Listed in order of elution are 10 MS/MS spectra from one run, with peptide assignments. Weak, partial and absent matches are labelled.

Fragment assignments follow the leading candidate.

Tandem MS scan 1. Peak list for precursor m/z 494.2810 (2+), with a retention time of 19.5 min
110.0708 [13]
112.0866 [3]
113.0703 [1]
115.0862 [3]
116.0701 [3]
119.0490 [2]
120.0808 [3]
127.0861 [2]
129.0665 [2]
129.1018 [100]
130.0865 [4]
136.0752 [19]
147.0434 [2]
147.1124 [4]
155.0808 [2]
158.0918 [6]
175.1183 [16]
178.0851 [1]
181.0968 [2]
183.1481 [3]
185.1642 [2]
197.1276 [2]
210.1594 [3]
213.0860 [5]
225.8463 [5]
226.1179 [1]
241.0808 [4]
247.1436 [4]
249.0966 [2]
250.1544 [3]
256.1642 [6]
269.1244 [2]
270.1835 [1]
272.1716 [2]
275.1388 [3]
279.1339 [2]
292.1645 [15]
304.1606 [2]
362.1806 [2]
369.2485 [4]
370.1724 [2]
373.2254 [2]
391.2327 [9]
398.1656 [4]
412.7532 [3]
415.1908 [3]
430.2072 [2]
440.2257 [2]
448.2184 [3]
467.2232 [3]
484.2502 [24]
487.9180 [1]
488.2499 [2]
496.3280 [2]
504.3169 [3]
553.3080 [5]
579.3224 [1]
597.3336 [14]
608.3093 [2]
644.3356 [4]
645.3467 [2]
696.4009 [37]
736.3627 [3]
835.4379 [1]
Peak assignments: 175.12 is y1, 304.16 is y2, 484.25 is y4, 597.33 is y5, 696.40 is y6, 412.75 is y7^2+, 292.16 is b2, 391.23 is b3, 504.32 is b4, 158.09 is y1-NH3, 370.17 is y3-NH3, 467.22 is y4-NH3, 579.32 is y5-H2O, 275.14 is b2-NH3, 373.23 is b3-H2O, 181.10 is PT[Dehydrated] internal, 213.09 is T[Dehydrated]E internal, 112.09 is immonium R-NH3, 136.08 is immonium Y
Call: YKVLPT[Dehydrated]ER [moderate]; else YKVLPTE[Dehydrated]R [very low]

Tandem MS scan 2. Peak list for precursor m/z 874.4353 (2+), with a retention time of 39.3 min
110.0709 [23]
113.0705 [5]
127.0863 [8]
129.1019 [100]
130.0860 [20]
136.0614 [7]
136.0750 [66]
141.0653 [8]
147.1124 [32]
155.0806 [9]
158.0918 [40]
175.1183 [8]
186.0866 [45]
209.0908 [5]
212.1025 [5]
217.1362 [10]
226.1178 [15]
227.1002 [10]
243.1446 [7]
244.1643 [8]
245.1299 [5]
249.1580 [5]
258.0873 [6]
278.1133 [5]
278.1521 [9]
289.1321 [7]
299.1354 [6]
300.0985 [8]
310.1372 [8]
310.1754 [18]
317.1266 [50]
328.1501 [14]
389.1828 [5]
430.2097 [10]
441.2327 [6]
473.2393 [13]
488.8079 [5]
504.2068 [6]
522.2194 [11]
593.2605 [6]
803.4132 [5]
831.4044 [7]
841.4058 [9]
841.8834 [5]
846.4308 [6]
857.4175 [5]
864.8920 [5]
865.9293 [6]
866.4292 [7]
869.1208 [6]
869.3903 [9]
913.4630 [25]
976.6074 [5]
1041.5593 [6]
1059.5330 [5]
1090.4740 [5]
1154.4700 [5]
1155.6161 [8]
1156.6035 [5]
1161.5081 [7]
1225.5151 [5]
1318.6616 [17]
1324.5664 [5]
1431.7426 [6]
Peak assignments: 147.11 is y1, 310.18 is y2, 473.24 is y3, 913.46 is y7, 1041.56 is y8, 1318.66 is y10, 1431.74 is y11, 186.09 is b2, 317.13 is b3, 430.21 is b4, 129.10 is y1-H2O, 130.09 is y1-NH3, 300.10 is b3-NH3, 158.09 is a2, 289.13 is a3, 865.93 is prec-NH3^2+, 209.09 is PE-H2O internal, 217.14 is MI-CO internal, 227.10 is PE internal, 243.14 is NK internal, 245.13 is MI internal, 278.11 is YN internal, 310.14 is PET-H2O internal, 328.15 is PET internal, 441.23 is PETI internal, 136.08 is immonium Y, 866.43 is prec-NH3^2+ iso1
Call: NAMIYNKPETIYYK [very high]
Molecular formula: C81H122N18O23S | Cleavages seen: 8 of 13

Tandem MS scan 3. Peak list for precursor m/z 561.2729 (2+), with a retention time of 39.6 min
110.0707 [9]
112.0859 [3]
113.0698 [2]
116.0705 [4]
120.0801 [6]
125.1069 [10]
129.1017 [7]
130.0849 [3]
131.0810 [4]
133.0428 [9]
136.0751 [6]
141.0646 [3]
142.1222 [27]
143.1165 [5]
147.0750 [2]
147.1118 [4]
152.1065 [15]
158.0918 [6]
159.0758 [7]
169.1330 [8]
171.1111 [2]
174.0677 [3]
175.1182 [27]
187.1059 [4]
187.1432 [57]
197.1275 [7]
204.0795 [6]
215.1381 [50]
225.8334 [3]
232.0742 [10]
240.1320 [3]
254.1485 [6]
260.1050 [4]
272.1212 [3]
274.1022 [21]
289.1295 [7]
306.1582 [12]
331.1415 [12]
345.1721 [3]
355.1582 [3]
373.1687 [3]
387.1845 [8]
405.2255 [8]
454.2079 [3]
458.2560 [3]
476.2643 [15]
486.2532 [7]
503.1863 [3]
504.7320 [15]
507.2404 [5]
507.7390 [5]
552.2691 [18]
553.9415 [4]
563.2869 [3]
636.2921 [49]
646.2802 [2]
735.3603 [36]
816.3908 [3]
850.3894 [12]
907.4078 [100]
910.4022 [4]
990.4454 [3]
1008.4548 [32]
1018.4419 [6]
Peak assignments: 175.12 is y1, 306.16 is y2, 405.23 is y3, 476.26 is y4, 636.29 is y5, 735.36 is y6, 850.39 is y7, 907.41 is y8, 454.21 is y8^2+, 1008.45 is y9, 504.73 is y9^2+, 215.14 is b2, 387.18 is b4, 486.25 is b5, 646.28 is b6, 816.39 is b8, 158.09 is y1-NH3, 289.13 is y2-NH3, 458.26 is y4-H2O, 990.45 is y9-H2O, 197.13 is b2-H2O, 254.15 is b3-H2O, 187.14 is a2, 552.27 is prec-H2O^2+, 131.08 is TG-CO internal, 141.06 is TG-H2O internal, 143.12 is AV-CO internal, 159.08 is TG internal, 171.11 is AV internal, 204.08 is C[Carbamidomethyl]A-CO internal, 232.07 is C[Carbamidomethyl]A internal, 260.11 is VC[Carbamidomethyl] internal, 272.12 is GDV internal, 274.10 is TGD internal, 331.14 is VC[Carbamidomethyl]A internal, 373.17 is TGDV internal, 112.09 is immonium R-NH3, 133.04 is immonium C(cam)
Call: LTGDVC[Carbamidomethyl]AVMR [very high]
Molecular formula: C45H80N14O15S2 | Cleavages seen: 9 of 9

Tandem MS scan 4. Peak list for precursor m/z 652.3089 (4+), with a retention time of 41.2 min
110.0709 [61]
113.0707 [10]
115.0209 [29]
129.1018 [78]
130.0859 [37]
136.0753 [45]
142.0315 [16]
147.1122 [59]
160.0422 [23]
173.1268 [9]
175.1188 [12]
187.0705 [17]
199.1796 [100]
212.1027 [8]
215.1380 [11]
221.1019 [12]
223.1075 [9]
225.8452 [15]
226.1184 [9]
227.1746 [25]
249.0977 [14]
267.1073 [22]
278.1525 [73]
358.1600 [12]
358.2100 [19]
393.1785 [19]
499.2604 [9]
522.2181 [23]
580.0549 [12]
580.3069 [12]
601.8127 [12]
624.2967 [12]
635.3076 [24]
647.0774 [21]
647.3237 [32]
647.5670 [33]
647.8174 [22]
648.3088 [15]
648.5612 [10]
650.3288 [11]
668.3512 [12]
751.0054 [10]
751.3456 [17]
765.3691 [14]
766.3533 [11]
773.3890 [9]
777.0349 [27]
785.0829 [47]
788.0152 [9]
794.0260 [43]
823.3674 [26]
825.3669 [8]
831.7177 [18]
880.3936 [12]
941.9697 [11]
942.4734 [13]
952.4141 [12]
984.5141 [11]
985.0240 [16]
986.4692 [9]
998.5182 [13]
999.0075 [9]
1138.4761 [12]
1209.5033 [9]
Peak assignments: 147.11 is y1, 278.15 is y2, 393.18 is y3, 522.22 is y4, 635.31 is y5, 766.35 is y6, 823.37 is y7, 952.41 is y8, 1138.48 is y10, 1209.50 is y11, 751.01 is y19^3+, 794.03 is y20^3+, 831.72 is y21^3+, 227.17 is b2, 986.47 is b17^2+, 777.03 is b20^3+, 129.10 is y1-H2O, 130.09 is y1-NH3, 199.18 is a2, 647.82 is prec-H2O^4+, 187.07 is GE internal, 249.10 is EH-H2O internal, 267.11 is EH internal, 358.16 is IED internal, 499.26 is NIRN[Deamidated] internal, 110.07 is immonium H, 136.08 is immonium Y, 751.35 is y19^3+ iso1
Call: IIEHNIRN[Deamidated]DKYAGEEGMIEDMK [low]; else IIEHN[Deamidated]IRNDKYAGEEGMIEDMK [low]

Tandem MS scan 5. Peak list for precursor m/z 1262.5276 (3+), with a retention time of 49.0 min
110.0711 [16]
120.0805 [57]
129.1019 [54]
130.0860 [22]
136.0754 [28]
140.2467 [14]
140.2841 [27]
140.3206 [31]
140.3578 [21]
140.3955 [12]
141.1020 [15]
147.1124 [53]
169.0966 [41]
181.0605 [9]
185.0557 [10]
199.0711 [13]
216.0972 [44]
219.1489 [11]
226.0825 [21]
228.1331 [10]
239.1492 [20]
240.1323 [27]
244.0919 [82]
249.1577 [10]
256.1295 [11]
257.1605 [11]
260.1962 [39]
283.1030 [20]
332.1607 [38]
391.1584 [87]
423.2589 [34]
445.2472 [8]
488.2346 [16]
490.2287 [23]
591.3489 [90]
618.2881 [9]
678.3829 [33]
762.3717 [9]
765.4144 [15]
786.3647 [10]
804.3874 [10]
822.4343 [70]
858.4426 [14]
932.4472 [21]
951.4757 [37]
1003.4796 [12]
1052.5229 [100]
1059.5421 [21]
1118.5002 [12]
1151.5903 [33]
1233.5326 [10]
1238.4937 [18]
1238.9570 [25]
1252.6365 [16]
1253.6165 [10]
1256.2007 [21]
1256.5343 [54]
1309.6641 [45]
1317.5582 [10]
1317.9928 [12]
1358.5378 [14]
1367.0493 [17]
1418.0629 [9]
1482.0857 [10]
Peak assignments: 147.11 is y1, 260.20 is y2, 423.26 is y3, 591.35 is y5, 678.38 is y6, 765.41 is y7, 822.43 is y8, 951.48 is y9, 1052.52 is y10, 1151.59 is y11, 1252.64 is y12, 1309.66 is y13, 244.09 is b2, 391.16 is b3, 490.23 is b4, 618.29 is b5, 932.45 is b8, 1003.48 is b9, 1118.50 is b10, 1233.53 is b11, 1238.96 is b22^2+, 1317.99 is b24^2+, 129.10 is y1-H2O, 130.09 is y1-NH3, 226.08 is b2-H2O, 216.10 is a2, 141.10 is PA-CO internal, 169.10 is PA internal, 228.13 is VQ internal, 256.13 is SPA internal, 257.16 is QK internal, 283.10 is N[Ammonia-loss]QG internal, 332.16 is PAY internal, 120.08 is immonium F, 136.08 is immonium Y
Call: NEFVQKGEADDEDDDEDGQDN[Ammonia-loss]QGTVTEGSSPAYLK [low]; else NEFVQKGEADDEDDDEDGQ[Ammonia-loss]DNQGTVTEGSSPAYLK [very low]; else NEFVQKGEADDEDDDEDGQDNQ[Ammonia-loss]GTVTEGSSPAYLK [very low]

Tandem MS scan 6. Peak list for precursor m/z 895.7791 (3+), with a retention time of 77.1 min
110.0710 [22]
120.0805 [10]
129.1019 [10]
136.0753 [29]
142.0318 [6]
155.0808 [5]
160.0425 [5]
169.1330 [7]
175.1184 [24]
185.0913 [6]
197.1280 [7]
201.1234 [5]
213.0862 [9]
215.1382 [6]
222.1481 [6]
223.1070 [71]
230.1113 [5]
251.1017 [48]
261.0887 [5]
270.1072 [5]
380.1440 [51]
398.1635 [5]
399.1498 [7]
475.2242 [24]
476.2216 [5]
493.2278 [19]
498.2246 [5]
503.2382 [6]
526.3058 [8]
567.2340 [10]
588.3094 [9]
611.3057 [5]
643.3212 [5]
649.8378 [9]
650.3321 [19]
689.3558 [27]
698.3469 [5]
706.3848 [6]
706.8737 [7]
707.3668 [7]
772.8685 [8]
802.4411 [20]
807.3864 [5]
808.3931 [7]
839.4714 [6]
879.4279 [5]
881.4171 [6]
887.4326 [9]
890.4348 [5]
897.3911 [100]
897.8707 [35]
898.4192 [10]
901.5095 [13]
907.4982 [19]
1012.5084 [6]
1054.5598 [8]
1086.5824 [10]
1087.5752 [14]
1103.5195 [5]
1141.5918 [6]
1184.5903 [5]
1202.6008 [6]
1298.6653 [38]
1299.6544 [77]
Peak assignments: 526.31 is y5, 907.50 is y9, 1054.56 is y10, 1141.59 is y11, 611.31 is b6, 698.35 is b7, 1012.51 is b10, 1184.59 is b12, 1298.67 is b25^2+, 881.42 is b9-H2O, 110.07 is immonium H, 120.08 is immonium F
Call: TPVANQSSNLTATQMSFPVQGVHTVA [high]
Molecular formula: C115H185N33O39S | Cleavages seen: 9 of 25

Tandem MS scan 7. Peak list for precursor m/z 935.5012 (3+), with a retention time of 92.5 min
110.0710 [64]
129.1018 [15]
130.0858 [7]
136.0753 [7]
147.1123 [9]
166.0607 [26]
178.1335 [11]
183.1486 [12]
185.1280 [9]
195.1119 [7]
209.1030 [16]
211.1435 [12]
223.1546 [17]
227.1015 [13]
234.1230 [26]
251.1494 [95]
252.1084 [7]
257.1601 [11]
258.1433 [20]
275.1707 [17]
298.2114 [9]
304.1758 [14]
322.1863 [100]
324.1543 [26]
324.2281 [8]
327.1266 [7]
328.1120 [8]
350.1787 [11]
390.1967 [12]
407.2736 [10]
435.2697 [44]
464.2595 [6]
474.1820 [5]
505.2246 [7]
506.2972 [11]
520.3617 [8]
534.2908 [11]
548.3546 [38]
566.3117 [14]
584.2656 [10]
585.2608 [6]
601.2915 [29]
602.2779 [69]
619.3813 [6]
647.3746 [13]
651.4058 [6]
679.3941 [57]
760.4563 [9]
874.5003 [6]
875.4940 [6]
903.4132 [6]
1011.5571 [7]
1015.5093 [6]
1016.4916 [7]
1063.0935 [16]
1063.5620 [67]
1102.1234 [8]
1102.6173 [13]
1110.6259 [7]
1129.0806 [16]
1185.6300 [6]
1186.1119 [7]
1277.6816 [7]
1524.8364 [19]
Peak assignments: 147.11 is y1, 275.17 is y2, 390.20 is y3, 505.22 is y4, 602.28 is y5, 903.41 is y8, 1016.49 is y9, 1063.56 is y19^2+, 1129.08 is y20^2+, 1185.63 is y21^2+, 1277.68 is y23^2+, 251.15 is b2, 322.19 is b3, 435.27 is b4, 548.35 is b5, 679.39 is b6, 1102.12 is b20^2+, 129.10 is y1-H2O, 130.09 is y1-NH3, 257.16 is y2-H2O, 258.14 is y2-NH3, 584.27 is y5-H2O, 304.18 is b3-H2O, 223.15 is a2, 407.27 is a4, 520.36 is a5, 183.15 is PI-CO internal, 185.13 is AL internal, 195.11 is PP internal, 209.10 is HA internal, 211.14 is PI internal, 227.10 is PE internal, 252.11 is NH internal, 298.21 is ALL internal, 324.15 is PPE internal, 324.23 is PII internal, 328.11 is DPN[Deamidated] internal, 464.26 is INHV internal, 534.29 is PPEPI internal, 647.37 is PPEPII internal, 110.07 is immonium H, 1102.62 is b20^2+ iso1
Call: LHALLMPPEPIIINHVISVDPN[Deamidated]DQK [very high]
Molecular formula: C127H206N32O37S | Cleavages seen: 12 of 24

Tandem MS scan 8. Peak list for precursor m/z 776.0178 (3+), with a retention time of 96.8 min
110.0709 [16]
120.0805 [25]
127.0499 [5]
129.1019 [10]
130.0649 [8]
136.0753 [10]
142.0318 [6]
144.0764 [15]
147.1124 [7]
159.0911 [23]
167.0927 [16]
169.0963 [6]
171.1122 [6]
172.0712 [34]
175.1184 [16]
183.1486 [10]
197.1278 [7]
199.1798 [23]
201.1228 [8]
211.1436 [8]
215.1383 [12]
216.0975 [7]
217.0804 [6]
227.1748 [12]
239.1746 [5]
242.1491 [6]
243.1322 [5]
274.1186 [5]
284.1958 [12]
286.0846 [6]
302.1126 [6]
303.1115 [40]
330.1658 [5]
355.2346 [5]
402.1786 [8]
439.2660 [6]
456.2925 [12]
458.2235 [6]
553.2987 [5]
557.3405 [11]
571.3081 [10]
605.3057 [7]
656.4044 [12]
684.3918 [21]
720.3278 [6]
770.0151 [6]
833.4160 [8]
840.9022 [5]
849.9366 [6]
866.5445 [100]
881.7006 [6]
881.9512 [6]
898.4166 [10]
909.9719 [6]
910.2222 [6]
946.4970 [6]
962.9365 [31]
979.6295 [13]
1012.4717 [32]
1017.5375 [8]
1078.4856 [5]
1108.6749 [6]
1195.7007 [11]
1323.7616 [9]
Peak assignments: 147.11 is y1, 605.31 is y4, 720.33 is y5, 833.42 is y6, 946.50 is y7, 1017.54 is y8, 840.90 is y13^2+, 898.42 is y14^2+, 962.94 is y15^2+, 1012.47 is y16^2+, 172.07 is b2, 303.11 is b3, 402.18 is b4, 129.10 is y1-H2O, 286.08 is b3-NH3, 144.08 is a2, 770.02 is prec-H2O^3+, 110.07 is immonium H, 120.08 is immonium F, 136.08 is immonium Y, 159.09 is immonium W
Call: NGMVEDWDSFQAILDH[Carbamidomethyl]TYK [moderate]

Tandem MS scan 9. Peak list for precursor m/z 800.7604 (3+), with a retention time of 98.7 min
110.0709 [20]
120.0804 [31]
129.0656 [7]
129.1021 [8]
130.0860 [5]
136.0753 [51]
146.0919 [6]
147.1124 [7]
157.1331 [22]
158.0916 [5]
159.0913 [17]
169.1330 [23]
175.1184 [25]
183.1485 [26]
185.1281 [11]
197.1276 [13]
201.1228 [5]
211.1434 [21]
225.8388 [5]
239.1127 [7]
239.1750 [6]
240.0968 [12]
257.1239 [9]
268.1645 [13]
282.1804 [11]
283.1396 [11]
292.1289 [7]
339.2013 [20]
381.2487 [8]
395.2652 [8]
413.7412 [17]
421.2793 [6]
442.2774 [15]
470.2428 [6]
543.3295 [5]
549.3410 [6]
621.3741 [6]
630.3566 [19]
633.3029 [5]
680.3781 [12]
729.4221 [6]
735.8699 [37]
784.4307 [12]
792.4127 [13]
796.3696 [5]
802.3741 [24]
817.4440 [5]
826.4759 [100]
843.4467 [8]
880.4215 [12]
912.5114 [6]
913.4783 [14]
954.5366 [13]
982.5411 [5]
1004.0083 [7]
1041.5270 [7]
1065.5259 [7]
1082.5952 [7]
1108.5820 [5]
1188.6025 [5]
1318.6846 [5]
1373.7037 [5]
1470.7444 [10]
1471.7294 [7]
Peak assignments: 175.12 is y1, 442.28 is y4, 543.33 is y5, 630.36 is y6, 729.42 is y7, 826.48 is y8, 413.74 is y8^2+, 954.54 is y9, 1082.60 is y10, 1373.70 is y12, 1108.58 is y19^2+, 185.13 is b2, 282.18 is b3, 395.27 is b4, 1318.68 is b11, 158.09 is y1-NH3, 157.13 is a2, 268.16 is S[Dehydrated]VV internal, 339.20 is PIQ internal, 421.28 is IPLP internal, 470.24 is PIQM internal, 549.34 is PLPIQ internal, 633.30 is PIQMY internal, 680.38 is PLPIQM internal, 796.37 is PIQMYY internal, 136.08 is immonium Y
Call: AIPLPIQMYYQQQPVSTS[Dehydrated]VVR [moderate]

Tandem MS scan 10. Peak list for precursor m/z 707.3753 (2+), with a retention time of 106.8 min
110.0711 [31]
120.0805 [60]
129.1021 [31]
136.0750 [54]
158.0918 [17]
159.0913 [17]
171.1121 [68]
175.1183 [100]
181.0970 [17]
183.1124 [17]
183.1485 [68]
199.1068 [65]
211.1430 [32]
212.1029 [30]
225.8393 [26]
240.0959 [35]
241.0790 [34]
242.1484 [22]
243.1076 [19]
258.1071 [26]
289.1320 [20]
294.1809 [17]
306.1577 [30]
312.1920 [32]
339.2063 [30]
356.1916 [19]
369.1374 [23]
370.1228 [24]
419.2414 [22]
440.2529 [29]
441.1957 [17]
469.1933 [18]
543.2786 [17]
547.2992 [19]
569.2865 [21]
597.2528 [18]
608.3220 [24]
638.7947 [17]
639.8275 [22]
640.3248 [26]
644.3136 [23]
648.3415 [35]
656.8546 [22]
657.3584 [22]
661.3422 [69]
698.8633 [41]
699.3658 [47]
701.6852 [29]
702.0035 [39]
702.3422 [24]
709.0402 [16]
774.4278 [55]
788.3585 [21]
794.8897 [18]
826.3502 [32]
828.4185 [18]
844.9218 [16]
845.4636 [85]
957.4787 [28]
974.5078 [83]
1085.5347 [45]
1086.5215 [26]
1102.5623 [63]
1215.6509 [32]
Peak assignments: 175.12 is y1, 306.16 is y2, 419.24 is y3, 547.30 is y4, 661.34 is y5, 774.43 is y6, 845.46 is y7, 974.51 is y8, 1102.56 is y9, 1215.65 is y10, 608.32 is y10^2+, 656.85 is y11^2+, 199.11 is b2, 312.19 is b3, 440.25 is b4, 569.29 is b5, 640.32 is b6, 158.09 is y1-NH3, 289.13 is y2-NH3, 644.31 is y5-NH3, 957.48 is y8-NH3, 1085.53 is y9-NH3, 543.28 is y9-NH3^2+, 648.34 is y11-NH3^2+, 181.10 is b2-H2O, 294.18 is b3-H2O, 171.11 is a2, 698.86 is prec-NH3^2+, 183.15 is PL-CO internal, 211.14 is PL internal, 240.10 is QE-H2O internal, 242.15 is LQ internal, 243.11 is NQ internal, 258.11 is QE internal, 356.19 is LNQ internal, 657.36 is y11^2+ iso1, 699.37 is prec-NH3^2+ iso1
Call: TPLQEALNQLMR [very high]
Molecular formula: C60H104N18O19S | Cleavages seen: 11 of 11

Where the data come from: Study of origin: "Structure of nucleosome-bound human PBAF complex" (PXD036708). Sample origin: Homo sapiens. Sample conditions: strain: Expi293F; material: purified recombinant PBAF complex bound to acetylated nucleosome; treatment: DSS cross-linking with ADP-BeF3. Proteins were digested with trypsin. The spectra come from Q Exactive, and fragmentation was by HCD.